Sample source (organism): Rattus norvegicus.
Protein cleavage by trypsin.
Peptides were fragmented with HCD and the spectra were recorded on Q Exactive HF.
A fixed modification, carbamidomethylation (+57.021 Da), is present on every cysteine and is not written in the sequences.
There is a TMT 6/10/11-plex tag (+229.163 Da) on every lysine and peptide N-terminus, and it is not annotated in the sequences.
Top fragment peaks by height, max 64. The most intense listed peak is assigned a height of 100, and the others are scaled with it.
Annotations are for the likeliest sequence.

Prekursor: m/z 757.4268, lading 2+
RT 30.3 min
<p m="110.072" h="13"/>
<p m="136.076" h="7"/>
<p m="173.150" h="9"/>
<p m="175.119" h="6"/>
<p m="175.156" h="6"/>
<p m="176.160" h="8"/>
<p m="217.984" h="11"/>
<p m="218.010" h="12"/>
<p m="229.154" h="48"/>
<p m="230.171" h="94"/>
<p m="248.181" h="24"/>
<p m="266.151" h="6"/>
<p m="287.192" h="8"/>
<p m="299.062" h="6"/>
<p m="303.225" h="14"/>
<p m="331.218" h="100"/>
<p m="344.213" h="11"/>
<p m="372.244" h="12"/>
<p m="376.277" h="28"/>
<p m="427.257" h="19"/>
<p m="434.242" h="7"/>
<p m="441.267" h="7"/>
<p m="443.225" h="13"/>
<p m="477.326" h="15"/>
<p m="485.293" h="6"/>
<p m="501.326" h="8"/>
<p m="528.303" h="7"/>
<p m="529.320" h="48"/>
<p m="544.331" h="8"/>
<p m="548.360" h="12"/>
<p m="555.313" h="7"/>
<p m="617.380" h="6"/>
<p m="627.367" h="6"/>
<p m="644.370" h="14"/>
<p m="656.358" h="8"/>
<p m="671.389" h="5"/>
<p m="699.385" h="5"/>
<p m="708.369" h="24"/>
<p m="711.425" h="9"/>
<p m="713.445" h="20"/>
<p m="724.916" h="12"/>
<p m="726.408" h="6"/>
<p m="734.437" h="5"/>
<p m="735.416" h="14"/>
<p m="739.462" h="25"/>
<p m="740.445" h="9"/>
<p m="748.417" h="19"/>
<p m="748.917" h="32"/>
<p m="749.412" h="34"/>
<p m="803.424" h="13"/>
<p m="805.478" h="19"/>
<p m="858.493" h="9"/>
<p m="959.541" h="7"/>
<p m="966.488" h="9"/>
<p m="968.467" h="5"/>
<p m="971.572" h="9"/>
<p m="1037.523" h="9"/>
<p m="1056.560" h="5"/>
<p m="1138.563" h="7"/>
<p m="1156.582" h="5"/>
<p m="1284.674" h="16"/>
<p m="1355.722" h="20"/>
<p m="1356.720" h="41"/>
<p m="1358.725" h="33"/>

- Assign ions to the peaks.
  y1 = 376.28; y2 = 477.33; y3 = 548.36; y4 = 711.43; y5 = 858.49; y6 = 959.54; b2 = 441.27; b3 = 555.31; b4 = 656.36; b5 = 803.42; b6 = 966.49; b7 = 1037.52; b8 = 1138.56; y7-NH3 = 1056.56; prec-H2O(2+) = 748.42; prec-NH3(2+) = 748.92; immonium Y = 136.08; cleaved tag = 230.17; prec-NH3(2+) 13C = 749.41

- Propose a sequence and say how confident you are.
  {"PNNTFYATK": "99%"}

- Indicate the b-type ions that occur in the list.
  b2, b3, b4, b5, b6, b7 and b8.

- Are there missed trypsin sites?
  No missed cleavages.

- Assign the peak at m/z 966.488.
  That's b6 at m/z 966.488, in other words the first 6 residues (PNNTFY), charge 1+.